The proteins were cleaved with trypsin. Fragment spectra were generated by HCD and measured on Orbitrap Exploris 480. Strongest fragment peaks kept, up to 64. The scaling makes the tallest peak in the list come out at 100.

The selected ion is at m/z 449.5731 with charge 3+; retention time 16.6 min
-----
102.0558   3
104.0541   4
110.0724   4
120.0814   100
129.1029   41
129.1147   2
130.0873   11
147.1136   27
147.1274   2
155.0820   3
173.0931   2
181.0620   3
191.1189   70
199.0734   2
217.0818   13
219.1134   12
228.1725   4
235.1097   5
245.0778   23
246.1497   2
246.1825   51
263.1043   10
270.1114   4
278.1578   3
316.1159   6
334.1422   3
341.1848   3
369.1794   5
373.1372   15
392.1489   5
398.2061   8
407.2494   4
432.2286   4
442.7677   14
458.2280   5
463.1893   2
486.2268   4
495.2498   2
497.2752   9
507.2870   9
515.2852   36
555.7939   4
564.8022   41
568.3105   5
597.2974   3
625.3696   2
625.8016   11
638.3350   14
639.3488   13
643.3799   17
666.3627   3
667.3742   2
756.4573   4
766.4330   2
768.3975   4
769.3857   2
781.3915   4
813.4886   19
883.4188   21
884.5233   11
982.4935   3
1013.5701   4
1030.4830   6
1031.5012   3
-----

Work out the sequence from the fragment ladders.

The 3+ precursor at m/z 449.5731 corresponds to a neutral mass of 1345.697 Da.

y ladder, read from the C-terminal end, beginning with water plus a proton (19.018):
y1 147.1136: +128.0958 = K
y2 246.1825: +99.0689 = V
y? 515.2852: +269.1027 = a gap, not read here
y? 643.3799: +128.0947 = K
y? 756.4573: +113.0774 = L/I
y? 813.4886: +57.0313 = G
y? 884.5233: +71.0347 = A
y? 1013.5701: +129.0468 = E
What is left from the last y ion to MH+: 333.13 = a gap that could be F + W, or M(+15.99) + W

Start at 1.007 (a proton) and follow the b series from the N-terminus:
b2 219.1134: +218.1061 = a gap that could be A + F
b3 334.1422: +115.0288 = D
b4 463.1893: +129.0471 = E

Putting the steps together: [218.1061 Da]DEAGLK[269.1027 Da]VK. This is not a full sequence. L is written for L/I.

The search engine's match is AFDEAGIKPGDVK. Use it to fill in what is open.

218.1061 = AF (calculated 218.106)
269.1027 = PGD (calculated 269.101)
Total: 1345.688 Da calculated, 1345.697 Da from the precursor.

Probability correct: 99%
Assigned peaks: 102.0558 (immonium E) | 120.0814 (immonium F) | 129.1029 (y1-H2O) | 130.0873 (y1-NH3) | 147.1136 (y1) | 155.0820 (PG internal) | 191.1189 (a2) | 217.0818 (DE-CO internal) | 219.1134 (b2) | 228.1725 (y2-H2O) | 235.1097 (FD-CO internal) | 245.0778 (DE internal) | 246.1825 (y2) | 263.1043 (FD internal) | 270.1114 (PGD internal) | 316.1159 (DEA internal) | 334.1422 (b3) | 369.1794 (PGDV internal) | 373.1372 (DEAG internal) | 392.1489 (FDE internal) | 398.2061 (KPGD internal) | 407.2494 (y8++) | 442.7677 (y9++) | 463.1893 (b4) | 497.2752 (y5-H2O) | 507.2870 (y10++) | 515.2852 (y5) | 555.7939 (y11-H2O++) | 564.8022 (y11++) | 625.3696 (y6-H2O) | 638.3350 (y12++) | 643.3799 (y6) | 756.4573 (y7) | 813.4886 (y8) | 884.5233 (y9) | 1013.5701 (y10)